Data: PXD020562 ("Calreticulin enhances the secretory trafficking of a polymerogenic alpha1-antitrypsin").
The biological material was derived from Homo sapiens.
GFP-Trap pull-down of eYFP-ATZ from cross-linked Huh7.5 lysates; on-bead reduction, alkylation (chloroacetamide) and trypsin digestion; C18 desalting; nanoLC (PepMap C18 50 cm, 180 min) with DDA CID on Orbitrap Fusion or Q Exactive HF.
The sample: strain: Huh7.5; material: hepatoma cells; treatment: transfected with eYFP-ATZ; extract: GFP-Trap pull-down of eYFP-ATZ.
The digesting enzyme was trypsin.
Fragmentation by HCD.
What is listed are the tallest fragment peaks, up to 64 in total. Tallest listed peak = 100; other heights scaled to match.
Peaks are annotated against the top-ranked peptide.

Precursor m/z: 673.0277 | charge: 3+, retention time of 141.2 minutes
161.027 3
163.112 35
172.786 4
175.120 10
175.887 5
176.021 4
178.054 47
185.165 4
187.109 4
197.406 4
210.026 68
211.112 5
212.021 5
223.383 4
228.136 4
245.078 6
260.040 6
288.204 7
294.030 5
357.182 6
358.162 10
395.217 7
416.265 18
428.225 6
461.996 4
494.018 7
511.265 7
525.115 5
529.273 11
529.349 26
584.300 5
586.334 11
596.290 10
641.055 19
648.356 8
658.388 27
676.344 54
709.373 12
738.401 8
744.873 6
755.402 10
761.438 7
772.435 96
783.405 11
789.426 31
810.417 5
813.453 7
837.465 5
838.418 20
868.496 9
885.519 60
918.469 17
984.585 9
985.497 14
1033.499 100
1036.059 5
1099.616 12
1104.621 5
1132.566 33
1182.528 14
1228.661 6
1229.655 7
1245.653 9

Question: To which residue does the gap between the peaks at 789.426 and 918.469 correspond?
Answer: The gap amounts to 129.043; the matching residue is glutamate (E) at residue mass 129.043.

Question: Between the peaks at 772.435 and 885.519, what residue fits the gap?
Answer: The spacing comes out at 113.084. That corresponds to leucine or isoleucine (L/I), residue mass 113.084.

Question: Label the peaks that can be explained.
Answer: y1 +R 175.12, y2 +L 288.20, y3 +Q 416.27, y4 +I 529.35, y5 +E 658.39, y6 +N 772.44, y7 +L 885.52, y8 +V 984.59, y9 +D 1099.62, y10 +E 1228.66, b4 428.23, b5 +T 529.27, b6 +F 676.34, b7 +L 789.43, b7 2+ 395.22, b8 +E 918.47, b9 +D 1033.50, b10 +V 1132.57, b11 +L 1245.65, b13 2+ +NE 744.87, y6-NH3 755.40, y7-NH3 868.50, b5-H2O 511.27, a7 761.44, internal LN 228.14, internal ED 245.08, internal LED 358.16, y10 iso1 1229.66

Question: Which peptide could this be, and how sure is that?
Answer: RGDVTFLEDVLNEIQLR (0.99)

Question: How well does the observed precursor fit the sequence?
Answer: The calculated m/z equals 673.0286; accordingly, the error equals -1.4 ppm.

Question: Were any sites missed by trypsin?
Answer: 1 left uncut: after R1.

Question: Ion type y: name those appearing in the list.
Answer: y1, y2, y3, y4, y5, y6, y7, y8, y9 and y10.

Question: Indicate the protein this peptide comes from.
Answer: Probable arginine--tRNA ligase, mitochondrial (RARS2, Q5T160), residues 387 to 403.